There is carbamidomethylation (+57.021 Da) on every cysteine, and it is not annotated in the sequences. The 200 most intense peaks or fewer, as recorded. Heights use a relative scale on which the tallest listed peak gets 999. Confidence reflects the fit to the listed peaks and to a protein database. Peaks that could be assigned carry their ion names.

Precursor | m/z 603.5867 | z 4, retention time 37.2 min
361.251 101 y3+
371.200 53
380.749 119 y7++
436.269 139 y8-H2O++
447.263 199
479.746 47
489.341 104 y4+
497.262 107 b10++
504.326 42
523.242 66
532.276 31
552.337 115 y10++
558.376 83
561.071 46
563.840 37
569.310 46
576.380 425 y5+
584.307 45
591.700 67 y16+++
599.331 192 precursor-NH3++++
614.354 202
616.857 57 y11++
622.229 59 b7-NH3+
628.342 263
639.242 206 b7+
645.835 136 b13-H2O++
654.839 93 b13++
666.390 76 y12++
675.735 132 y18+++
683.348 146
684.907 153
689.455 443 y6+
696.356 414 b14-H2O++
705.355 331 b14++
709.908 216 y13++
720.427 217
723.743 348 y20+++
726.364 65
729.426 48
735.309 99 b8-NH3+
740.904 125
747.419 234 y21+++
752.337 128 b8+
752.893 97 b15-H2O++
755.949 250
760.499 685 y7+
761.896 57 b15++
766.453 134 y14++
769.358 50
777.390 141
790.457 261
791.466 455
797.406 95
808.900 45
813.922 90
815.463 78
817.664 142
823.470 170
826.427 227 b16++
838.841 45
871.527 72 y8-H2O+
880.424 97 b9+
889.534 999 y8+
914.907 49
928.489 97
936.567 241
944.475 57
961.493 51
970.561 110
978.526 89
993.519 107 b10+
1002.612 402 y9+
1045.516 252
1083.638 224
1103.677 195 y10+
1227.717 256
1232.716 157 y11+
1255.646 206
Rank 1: GNAGSHDLKLSVETLEALSKLTK
Probability: 0.99
Modifications: none
Formula: C104H179N29O36
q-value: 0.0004
Observed mass: 2410.318 Da
Residues whose order the peaks leave open: G1-N2, G4-S5, H6-D7, L21-K23

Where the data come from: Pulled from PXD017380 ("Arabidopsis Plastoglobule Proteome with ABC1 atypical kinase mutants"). The material is from Arabidopsis thaliana. Sample details: strain: Col-0; time: 2.5 weeks growth; medium: soil, 16 hour photoperiod. Protease used: trypsin. Instrument = Q Exactive.